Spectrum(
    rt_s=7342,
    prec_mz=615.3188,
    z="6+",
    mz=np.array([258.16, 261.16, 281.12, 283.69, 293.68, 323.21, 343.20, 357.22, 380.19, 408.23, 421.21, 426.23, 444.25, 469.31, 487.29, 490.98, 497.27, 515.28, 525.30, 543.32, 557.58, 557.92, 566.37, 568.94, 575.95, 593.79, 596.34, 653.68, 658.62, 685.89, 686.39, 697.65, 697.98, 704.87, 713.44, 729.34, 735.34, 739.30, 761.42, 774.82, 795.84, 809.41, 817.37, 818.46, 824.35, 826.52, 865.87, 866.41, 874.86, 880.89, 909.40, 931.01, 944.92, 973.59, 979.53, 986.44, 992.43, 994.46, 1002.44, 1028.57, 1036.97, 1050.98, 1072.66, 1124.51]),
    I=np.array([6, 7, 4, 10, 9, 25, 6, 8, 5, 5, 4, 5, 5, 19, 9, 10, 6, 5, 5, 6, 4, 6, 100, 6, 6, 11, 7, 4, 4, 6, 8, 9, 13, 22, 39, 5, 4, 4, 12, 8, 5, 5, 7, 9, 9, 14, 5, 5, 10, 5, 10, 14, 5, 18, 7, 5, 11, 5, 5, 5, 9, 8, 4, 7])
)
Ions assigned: 469.31 y4, 566.37 y5, 283.69 y5^2, 713.44 y6, 357.22 y6^2, 826.52 y7, 973.59 y8, 487.29 y8^2, 1072.66 y9, 685.89 y13^2, 931.01 y17^2, 979.53 y18^2, 343.20 b3, 444.25 b4, 543.32 b5, 697.65 b19^3, 735.34 b20^3, 426.23 b4-H2O, 525.30 b5-H2O, 596.34 b6-H2O, 1036.97 b19-H2O^2, 261.16 internal-FI, 323.21 internal-PPK, 408.23 internal-FIF, 686.39 y13^2 M+1, 697.98 b19^3 M+1
Candidate: VDKTVAPSTC(+57.02)SKPTC(+57.02)PPPELLGGPSVFIFPPKPK + a potassium ion in place of a proton (+37.956 Da) (site open) (tentative)
Measured neutral mass: 3685.869 Da

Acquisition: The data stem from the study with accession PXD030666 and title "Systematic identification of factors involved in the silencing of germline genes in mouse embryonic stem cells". The sample was sourced from Mus musculus. The proteins had been digested by trypsin. Spectra were acquired on Q Exactive Plus.